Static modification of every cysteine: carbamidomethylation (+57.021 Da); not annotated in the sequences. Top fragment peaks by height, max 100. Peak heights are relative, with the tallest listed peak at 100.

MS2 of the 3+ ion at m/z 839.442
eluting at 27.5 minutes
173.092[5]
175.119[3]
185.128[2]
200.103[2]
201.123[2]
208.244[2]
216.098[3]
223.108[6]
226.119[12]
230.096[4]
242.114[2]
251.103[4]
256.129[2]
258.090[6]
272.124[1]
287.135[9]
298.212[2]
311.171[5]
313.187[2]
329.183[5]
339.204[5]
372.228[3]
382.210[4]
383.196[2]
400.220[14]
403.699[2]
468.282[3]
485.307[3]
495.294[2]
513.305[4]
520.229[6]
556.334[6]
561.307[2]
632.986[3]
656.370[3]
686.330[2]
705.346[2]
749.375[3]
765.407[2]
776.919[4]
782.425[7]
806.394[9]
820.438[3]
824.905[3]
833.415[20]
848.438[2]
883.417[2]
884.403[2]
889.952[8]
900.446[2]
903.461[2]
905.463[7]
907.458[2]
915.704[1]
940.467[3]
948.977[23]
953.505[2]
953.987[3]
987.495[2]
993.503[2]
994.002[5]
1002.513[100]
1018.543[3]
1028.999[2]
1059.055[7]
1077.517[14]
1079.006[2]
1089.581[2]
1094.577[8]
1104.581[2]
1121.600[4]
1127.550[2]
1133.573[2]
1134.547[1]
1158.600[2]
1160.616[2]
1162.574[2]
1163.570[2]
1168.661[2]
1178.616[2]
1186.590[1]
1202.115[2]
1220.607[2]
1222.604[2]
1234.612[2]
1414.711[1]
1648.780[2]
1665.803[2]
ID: LSQALPQLPGSSSEPLEPEPGRAR (99%)
PTMs: none
Formula: C108H178N32O37
Matched intensity: 62%
Protein's organism: Homo sapiens
Precursor neutral mass: 2515.304 Da
Residues whose order the peaks leave open: P9-E14, P15-E17, P18-E19, P20-A23
What each peak is:
175.119 → y1
185.128 → int(AL)
200.103 → int(QA)
201.123 → b2
216.098 → int(SQ)
226.119 → int(PQ)
242.114 → int(PGS)
287.135 → int(SQA)
311.171 → b3-H2O
313.187 → int(QAL)
329.183 → b3
339.204 → int(LPQ)
372.228 → a4
382.210 → b4-H2O
383.196 → b4-NH3
400.220 → b4
485.307 → a5
495.294 → b5-H2O
513.305 → b5
556.334 → y5
561.307 → y10++
765.407 → y7-NH3
782.425 → y7
824.905 → y16-NH3++
833.415 → y16++
889.952 → y17++
953.987 → y18++
993.503 → y19-H2O++
994.002 → y19-NH3++
1002.513 → y19++
1059.055 → y20++
1094.577 → y21++
1104.581 → y10-NH3
1121.600 → y10
1158.600 → y22++
1202.115 → y23++
1648.780 → y16-NH3
1665.803 → y16

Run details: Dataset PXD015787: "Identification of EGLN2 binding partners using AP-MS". organism=Homo sapiens. GST pull-down from cell lysates; proteins reduced, alkylated and trypsin-digested overnight; peptides desalted and analysed by nanoLC-MS/MS on Easy nLC 1000 coupled to Q Exactive HF. Sample details: material: cell lysate GST pull-down; extract: GST affinity purification, tryptic peptides. Proteins were digested with trypsin. Fragmentation mode: HCD.